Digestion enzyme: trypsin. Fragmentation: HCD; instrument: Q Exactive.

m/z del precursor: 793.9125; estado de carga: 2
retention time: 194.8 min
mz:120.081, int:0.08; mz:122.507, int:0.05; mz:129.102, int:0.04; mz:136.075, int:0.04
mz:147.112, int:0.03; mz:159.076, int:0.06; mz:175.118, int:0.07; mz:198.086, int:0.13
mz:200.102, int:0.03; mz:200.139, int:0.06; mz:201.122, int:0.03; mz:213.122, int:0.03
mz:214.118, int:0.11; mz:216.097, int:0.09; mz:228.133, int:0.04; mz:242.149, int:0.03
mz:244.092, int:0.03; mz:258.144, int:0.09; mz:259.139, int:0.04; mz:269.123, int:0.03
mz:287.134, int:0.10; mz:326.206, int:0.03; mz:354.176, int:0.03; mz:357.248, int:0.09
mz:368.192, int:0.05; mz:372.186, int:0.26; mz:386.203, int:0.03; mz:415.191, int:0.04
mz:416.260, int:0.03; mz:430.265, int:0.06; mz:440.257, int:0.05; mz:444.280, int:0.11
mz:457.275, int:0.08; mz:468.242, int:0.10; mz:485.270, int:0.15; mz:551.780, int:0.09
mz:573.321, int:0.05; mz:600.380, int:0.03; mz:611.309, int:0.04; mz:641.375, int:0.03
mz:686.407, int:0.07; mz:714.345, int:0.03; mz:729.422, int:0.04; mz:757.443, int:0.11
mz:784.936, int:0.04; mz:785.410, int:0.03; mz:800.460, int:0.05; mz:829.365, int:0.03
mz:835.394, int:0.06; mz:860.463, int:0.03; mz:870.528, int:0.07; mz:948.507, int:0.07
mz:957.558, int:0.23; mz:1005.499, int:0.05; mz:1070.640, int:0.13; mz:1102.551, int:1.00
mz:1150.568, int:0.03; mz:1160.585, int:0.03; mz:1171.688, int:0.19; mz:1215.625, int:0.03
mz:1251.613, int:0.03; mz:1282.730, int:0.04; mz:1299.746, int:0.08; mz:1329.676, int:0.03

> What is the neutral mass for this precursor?
(m/z − 1.00728) × 2 = 1585.810 Da.

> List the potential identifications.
{"SAVNIPGLSAEIMER": "99%"}

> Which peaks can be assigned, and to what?
b2: 159.076
y1: 175.118
internal NI-CO: 200.139
internal LS: 201.122
internal VN: 214.118
internal NI: 228.133
b3: 258.144
y2-NH3: 287.134
b4-H2O: 354.176
b4: 372.186
a5: 457.275
b5-NH3: 468.242
b5: 485.270
y10++: 551.780
y7: 835.394
y9: 1005.499
y10: 1102.551
y11: 1215.625
y12: 1329.676
Looks chimeric with: GSAAQTLSLALESPLK (2+, m/z 793.44): y1 147.112, b3 216.097, y3 357.248, b5 415.191, y4 444.280, y5 573.321, y6 686.407, y7 757.443, y8 870.528, y9 957.558, y10 1070.640, y11 1171.688, y12 1299.746